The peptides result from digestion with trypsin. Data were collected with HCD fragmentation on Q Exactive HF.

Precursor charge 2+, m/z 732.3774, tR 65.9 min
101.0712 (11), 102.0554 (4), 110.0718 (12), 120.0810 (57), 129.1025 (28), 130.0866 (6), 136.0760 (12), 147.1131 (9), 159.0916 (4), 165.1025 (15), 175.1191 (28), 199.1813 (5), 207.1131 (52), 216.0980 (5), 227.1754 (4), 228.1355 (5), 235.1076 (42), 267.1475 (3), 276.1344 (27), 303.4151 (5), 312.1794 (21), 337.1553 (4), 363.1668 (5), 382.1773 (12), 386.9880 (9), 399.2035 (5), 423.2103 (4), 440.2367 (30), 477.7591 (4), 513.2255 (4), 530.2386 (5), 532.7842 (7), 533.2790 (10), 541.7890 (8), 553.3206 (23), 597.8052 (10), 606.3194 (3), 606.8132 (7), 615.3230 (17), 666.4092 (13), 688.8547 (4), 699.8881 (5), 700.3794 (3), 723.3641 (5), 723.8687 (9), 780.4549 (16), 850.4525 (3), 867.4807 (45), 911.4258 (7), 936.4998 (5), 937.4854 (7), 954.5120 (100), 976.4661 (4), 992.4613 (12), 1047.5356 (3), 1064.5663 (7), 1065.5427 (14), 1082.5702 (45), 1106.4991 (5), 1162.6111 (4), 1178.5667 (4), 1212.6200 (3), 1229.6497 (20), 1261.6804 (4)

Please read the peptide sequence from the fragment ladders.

Since the precursor at m/z 732.3774 has charge 2+, its neutral mass is 1462.740 Da.

y fragments, read from the C-terminus, starting with one water and one proton (19.018):
y1 175.1191: +156.1013 = R
y2 312.1794: +137.0603 = H
y3 440.2367: +128.0573 = Q
y4 553.3206: +113.0839 = L/I
y5 666.4092: +113.0886 = L/I
y6 780.4549: +114.0457 = N
y7 867.4807: +87.0258 = S
y8 954.5120: +87.0313 = S
y9 1082.5702: +128.0582 = Q
y10 1229.6497: +147.0795 = F
Final y -> MH+: 234.10 = tentatively A + Y, or F + S, or H + P, order unknown

The b ions, taken from the N-terminus, build up from a proton (1.007):
b2 235.1076: +234.1003 = tentatively A + Y, or F + S, or H + P, order unknown
b3 382.1773: +147.0697 = F
b? 911.4258: +529.2485 = an unassigned stretch

Reading, N- to C-terminus: {234.1003}FQSSNLLQHR (unresolved stretches are given as masses). Leu and Ile weigh the same, so both are written L.

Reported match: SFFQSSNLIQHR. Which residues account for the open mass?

Gap 234.1003 -> SF (234.100)
Calculated mass 1462.732 Da; observed 1462.740 Da.

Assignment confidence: 0.99
Peak annotations: 954.5120 y8, 120.0810 F immonium, 207.1131 a2, 1082.5702 y9, 867.4807 y7, 235.1076 b2, 440.2367 y3, 175.1191 y1, 276.1344 int(FQ), 553.3206 y4, 312.1794 y2, 1229.6497 y10, 615.3230 y10++, 780.4549 y6, 1065.5427 y9-NH3, 666.4092 y5, 382.1773 b3, 110.0718 H immonium, 101.0712 Q immonium, 533.2790 y9-NH3++, 723.8687 precursor-H2O++ isotope, 541.7890 y9++, 1064.5663 y9-H2O, 606.8132 y10-NH3++, 532.7842 y9-H2O++, 911.4258 b8, 937.4854 y8-NH3, 723.3641 precursor-H2O++, 199.1813 int(LI-CO), 228.1355 int(NL), 216.0980 int(QS), 936.4998 y8-H2O, 363.1668 int(FQS), 227.1754 int(LI), 688.8547 y11++, 423.2103 y3-NH3, 477.7591 y8++, 1212.6200 y10-NH3, 850.4525 y7-NH3, 606.3194 y10-H2O++